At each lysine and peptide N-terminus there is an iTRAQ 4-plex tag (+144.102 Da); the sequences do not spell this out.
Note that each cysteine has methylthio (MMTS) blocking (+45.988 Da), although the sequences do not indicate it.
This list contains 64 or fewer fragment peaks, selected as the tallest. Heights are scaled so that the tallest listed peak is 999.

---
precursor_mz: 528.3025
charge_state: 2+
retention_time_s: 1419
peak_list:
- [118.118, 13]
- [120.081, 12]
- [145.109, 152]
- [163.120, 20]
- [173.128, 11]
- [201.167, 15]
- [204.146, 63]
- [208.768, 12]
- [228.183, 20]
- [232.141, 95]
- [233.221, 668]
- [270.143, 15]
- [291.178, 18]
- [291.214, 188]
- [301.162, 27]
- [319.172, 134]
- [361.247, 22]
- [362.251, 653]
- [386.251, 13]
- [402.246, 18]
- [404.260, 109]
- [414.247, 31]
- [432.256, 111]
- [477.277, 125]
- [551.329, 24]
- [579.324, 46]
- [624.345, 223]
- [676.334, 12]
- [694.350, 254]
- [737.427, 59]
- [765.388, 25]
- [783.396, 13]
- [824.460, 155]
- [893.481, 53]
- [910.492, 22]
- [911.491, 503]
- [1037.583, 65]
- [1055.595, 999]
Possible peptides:
* SSIFDAK - 99%
Modifications: only the fixed ones
Calculated mass: 1054.5902 Da
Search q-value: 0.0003
Neutral mass: 1054.590 Da
Order not fixed by the main ion series: none
Matched peaks: 120.081 [immonium F], 145.109 [intact tag], 204.146 [a1], 232.141 [b1], 291.178 [a2], 291.214 [y1], 301.162 [b2-H2O], 319.172 [b2], 362.251 [y2], 404.260 [a3], 414.247 [b3-H2O], 432.256 [b3], 477.277 [y3], 551.329 [a4], 579.324 [b4], 624.345 [y4], 676.334 [b5-H2O], 694.350 [b5], 737.427 [y5], 765.388 [b6], 824.460 [y6], 1055.595 [parent]

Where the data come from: Species listed for the study: Triticum aestivum and Triticum turgidum subsp. durum. The sample: material: wholemeal flour (grain); extract: total extractable protein (50% 1-propanol, Tris-HCl, DTT), tryptic peptides; itraq mix: control cultivar (114, 116) and ATI-silenced line (115, 117). The proteins were cleaved with trypsin. Instrument = Q Exactive HF.